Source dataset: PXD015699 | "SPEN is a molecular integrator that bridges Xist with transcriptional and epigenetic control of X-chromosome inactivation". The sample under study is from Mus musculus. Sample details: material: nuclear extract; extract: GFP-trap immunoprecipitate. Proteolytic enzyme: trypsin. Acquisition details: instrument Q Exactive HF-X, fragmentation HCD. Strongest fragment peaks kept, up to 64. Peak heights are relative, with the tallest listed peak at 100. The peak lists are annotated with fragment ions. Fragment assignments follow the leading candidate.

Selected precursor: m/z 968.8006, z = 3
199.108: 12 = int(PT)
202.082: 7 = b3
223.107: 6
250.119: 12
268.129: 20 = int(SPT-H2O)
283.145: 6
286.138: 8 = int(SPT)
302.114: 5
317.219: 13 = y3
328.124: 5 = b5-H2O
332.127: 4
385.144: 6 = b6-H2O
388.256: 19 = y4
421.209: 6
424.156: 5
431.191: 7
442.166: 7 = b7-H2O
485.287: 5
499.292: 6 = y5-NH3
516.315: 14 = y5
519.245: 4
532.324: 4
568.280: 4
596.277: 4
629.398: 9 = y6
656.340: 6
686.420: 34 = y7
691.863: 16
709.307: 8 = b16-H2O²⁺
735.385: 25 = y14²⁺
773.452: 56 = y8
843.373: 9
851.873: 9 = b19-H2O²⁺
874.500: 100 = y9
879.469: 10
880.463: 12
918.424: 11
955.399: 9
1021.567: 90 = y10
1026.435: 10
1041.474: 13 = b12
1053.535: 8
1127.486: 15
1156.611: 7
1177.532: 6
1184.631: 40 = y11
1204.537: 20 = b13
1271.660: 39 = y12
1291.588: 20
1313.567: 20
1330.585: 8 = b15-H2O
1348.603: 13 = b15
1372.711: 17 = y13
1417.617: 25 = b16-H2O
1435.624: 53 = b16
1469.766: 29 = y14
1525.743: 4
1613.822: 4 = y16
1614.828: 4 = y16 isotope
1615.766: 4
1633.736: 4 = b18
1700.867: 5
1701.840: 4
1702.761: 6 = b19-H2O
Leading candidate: SGGGSGGPLSHFYSGSPTSYFTSGLQAGLK [very strong, 99%]
Chemical formula: C129H190N34O43 | Backbone bonds with an ion: 17 of 29 | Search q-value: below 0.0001